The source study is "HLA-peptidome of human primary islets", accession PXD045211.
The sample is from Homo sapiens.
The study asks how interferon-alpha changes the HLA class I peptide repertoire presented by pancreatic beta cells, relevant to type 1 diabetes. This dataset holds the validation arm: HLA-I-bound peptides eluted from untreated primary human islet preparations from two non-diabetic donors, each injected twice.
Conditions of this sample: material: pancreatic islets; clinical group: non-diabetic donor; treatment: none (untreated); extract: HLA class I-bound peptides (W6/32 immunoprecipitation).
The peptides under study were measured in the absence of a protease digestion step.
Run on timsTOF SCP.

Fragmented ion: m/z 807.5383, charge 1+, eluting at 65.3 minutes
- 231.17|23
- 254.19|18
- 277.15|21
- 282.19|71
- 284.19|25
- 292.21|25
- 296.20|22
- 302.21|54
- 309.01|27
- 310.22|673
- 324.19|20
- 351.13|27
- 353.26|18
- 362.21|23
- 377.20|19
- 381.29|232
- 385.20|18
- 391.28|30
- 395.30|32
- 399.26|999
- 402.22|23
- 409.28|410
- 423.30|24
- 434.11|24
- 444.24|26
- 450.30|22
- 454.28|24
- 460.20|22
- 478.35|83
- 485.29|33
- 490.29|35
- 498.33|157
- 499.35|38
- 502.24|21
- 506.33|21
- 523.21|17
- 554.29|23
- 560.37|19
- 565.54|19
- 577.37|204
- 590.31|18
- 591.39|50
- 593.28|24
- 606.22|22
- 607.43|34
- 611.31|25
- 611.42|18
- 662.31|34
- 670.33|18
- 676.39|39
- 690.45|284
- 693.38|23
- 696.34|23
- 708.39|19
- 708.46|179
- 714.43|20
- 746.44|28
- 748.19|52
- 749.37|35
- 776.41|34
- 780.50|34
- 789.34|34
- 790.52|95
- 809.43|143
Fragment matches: y2 +LV (231.17), y3 +A (302.21), y4 +P (399.26), y5 +V (498.33), y6 +L (611.42), y7 +P (708.46), b3 +VPL (310.22), b4 +V (409.28), b5 +P (506.33), b6 +A (577.37), b7 +L (690.45), a4 (381.29), a5 (478.35), precursor-NH3 (790.52), int PLVPAL (591.39)
Peptide call: VPLVPALV (99%)
Chemical formula: C40H70N8O9; Theoretical neutral mass: 806.5266 Da; Intensity explained: 71%; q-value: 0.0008; Protein match: Receptor-type tyrosine-protein phosphatase F (PTPRF, P10586); Residues: 12-19